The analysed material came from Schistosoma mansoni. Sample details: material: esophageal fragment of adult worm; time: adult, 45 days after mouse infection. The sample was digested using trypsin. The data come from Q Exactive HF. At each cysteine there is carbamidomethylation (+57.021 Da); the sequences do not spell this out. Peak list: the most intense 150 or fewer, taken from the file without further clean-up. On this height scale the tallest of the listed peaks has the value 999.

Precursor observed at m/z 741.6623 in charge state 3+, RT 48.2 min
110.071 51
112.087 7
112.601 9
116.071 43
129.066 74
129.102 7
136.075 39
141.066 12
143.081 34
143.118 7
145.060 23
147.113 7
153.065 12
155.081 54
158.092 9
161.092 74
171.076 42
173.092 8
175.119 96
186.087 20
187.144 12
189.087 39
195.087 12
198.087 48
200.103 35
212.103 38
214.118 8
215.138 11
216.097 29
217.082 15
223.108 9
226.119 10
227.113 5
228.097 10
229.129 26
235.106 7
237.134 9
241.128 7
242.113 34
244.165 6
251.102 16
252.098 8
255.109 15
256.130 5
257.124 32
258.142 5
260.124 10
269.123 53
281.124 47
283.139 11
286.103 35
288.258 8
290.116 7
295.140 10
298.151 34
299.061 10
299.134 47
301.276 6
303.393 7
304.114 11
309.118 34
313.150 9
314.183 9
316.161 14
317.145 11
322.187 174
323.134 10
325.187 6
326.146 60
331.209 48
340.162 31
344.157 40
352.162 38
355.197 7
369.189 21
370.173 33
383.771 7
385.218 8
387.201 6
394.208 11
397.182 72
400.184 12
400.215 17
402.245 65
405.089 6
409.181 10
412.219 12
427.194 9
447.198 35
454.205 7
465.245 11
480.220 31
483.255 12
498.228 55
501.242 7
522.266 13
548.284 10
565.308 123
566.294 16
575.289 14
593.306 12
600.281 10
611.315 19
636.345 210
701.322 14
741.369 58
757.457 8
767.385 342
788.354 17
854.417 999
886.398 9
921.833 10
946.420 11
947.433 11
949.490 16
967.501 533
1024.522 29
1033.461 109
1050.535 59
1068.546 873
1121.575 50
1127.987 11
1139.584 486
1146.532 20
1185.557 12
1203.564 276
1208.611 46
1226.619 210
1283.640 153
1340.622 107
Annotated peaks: 175.119 -> y1, 322.187 -> y2, 600.281 -> y4, 701.322 -> y5, 946.420 -> y8, 1033.461 -> y9, 1146.532 -> y10, 1203.564 -> y11, 1340.622 -> y12, 189.087 -> b2, 304.114 -> b3, 158.092 -> y1-NH3, 1185.557 -> y11-H2O, 171.076 -> b2-H2O, 286.103 -> b3-H2O, 161.092 -> a2, 110.071 -> imm. H, 112.087 -> imm. R-NH3, 136.075 -> imm. Y
Matches:
- TSDTSYEVHGLSSGTTYDFR (prob. 99%)
Modified residues: none; Precursor mass error: -5.1 ppm; Bond coverage: 11 of 19; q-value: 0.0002; Source protein: Titin (A0A5K4F423); Position in protein: 6834-6853; Species: Schistosoma mansoni; Stretches of unproven order: T1-S2, T4-V8, S13-T15, Y17-D18
Probable second peptide in the scan: AGAGSATLSMAYAGVR, charge 2, m/z 741.87; its peaks: 129.066 -> b2, 200.103 -> b3, 257.124 -> b4, 331.209 -> y3, 344.157 -> b5, 402.245 -> y4, 565.308 -> y5, 636.345 -> y6, 767.385 -> y7, 854.417 -> y8, 967.501 -> y9, 1068.546 -> y10, 1139.584 -> y11, 1226.619 -> y12, 1283.640 -> y13